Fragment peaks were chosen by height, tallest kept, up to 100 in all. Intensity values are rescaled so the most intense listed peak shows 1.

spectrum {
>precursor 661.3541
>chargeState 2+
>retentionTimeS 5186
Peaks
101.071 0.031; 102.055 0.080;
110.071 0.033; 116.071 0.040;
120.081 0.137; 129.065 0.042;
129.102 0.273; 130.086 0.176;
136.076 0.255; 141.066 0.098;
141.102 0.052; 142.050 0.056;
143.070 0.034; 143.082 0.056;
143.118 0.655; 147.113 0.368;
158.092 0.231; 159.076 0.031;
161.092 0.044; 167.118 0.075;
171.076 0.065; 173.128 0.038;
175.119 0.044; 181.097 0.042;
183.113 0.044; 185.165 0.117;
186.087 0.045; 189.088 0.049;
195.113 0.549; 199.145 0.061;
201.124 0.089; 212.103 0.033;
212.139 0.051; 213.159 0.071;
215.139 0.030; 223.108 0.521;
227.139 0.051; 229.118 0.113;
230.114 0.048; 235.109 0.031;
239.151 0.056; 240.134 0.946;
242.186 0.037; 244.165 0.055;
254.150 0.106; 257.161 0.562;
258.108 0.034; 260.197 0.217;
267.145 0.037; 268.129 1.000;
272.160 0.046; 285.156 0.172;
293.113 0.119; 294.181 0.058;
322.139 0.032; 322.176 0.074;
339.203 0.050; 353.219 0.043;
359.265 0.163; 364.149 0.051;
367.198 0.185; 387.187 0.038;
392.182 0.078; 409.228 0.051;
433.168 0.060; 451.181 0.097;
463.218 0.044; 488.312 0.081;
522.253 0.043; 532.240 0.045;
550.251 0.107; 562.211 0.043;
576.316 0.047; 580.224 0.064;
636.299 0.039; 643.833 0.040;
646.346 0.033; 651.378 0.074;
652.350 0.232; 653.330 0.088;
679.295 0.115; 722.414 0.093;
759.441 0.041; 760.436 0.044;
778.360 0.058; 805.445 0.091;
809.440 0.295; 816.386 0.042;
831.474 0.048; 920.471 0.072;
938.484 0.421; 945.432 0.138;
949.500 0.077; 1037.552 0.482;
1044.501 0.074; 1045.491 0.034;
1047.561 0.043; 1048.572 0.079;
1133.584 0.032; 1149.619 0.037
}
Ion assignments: 147.11 is y1 +K | 260.20 is y2 +I | 359.27 is y3 +V | 488.31 is y4 +E | 651.38 is y5 +Y | 722.41 is y6 +A | 809.44 is y7 +S | 938.48 is y8 +E | 1037.55 is y9 +V | 186.09 is b1 +(+57.02)-Q | 285.16 is b2 +V | 129.10 is y1-H2O | 130.09 is y1-NH3 | 242.19 is y2-H2O | 920.47 is y8-H2O | 267.15 is b2-H2O | 268.13 is b2-NH3 | 367.20 is b3-NH3 | 653.33 is b6-H2O | 816.39 is b7-H2O | 945.43 is b8-H2O | 1044.50 is b9-H2O | 1045.49 is b9-NH3 | 158.09 is a1 | 257.16 is a2 | 652.35 is precursor-H2O^2 | 141.07 is SA-H2O internal | 159.08 is SA internal | 185.17 is VI-CO internal | 199.15 is VV internal | 201.12 is VE-CO internal | 213.16 is VI internal | 229.12 is VE internal | 235.11 is AY internal | 293.11 is YE internal | 322.14 is SAY internal | 364.15 is AYE internal | 387.19 is VESA internal | 392.18 is YEV internal | 451.18 is ESAY internal | 463.22 is AYEV internal | 101.07 is imm. Q | 102.06 is imm. E | 136.08 is imm. Y
Likeliest peptide: (+57.02)-QVVESAYEVIK [toss-up, 45%]
Precursor neutral mass: 1320.694 Da

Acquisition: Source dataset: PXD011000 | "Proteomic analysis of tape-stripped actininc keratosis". Biological source: Homo sapiens. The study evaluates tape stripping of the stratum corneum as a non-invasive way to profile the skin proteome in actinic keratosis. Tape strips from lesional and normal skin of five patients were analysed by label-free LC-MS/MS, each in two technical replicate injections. Sample conditions: material: skin stratum corneum (tape strip); clinical group: actinic keratosis lesion. The peptides result from digestion with trypsin. Recorded with HCD fragmentation (instrument: Q Exactive).